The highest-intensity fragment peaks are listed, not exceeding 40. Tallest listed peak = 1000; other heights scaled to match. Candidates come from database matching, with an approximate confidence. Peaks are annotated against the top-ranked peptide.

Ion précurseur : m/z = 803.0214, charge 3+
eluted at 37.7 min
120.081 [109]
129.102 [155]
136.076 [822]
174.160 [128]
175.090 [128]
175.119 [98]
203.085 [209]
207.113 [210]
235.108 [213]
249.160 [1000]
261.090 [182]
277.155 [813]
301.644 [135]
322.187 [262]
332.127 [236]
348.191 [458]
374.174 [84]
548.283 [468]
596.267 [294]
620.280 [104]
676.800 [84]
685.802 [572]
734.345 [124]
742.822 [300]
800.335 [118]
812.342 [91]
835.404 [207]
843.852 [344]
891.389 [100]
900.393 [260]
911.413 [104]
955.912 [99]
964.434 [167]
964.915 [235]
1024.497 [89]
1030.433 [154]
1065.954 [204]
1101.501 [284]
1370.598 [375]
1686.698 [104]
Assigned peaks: y1 +R (175.119), y2 +F (322.187), y4 +PE (548.283), y6 +GE (734.345), y8 +ET (964.434), y9 +H (1101.501), y12 +PGD (1370.598), y12^2+ (685.802), y13^2+ +N (742.822), y14^2+ +D (800.335), y15 +S (1686.698), y15^2+ (843.852), y16^2+ +I (900.393), y17^2+ +E (964.915), y18^2+ +M (1030.433), y19^2+ +A (1065.954), b2 +IY (277.155), b3 +A (348.191), y12-H2O^2+ (676.800), y16-H2O^2+ (891.389), y17-H2O^2+ (955.912), a2 (249.160), int AM-CO (175.090), int AM (203.085), int YA-CO (207.113), int YA (235.108), int ME (261.090), int AME (332.127), int MEI (374.174), Imm-F (120.081), Imm-Y (136.076)
Rank 1: IYAMEISDNPGDHETGEPEFR (very strong, 99%)
Formula: C103H151N27O38S; Error: -0.4 ppm; Matched intensity: 87%; Backbone bonds with an ion: 14 of 20; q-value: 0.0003

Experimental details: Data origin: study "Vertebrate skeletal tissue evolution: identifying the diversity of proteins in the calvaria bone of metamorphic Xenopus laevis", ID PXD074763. The sample under study is from Xenopus laevis. Sample details: material: calvaria bone (frontoparietal); time: stage NF60 (metamorphic tadpole). Protease for the digest: trypsin. Mass spectrometer: Q Exactive HF-X. Fragmentation method: HCD.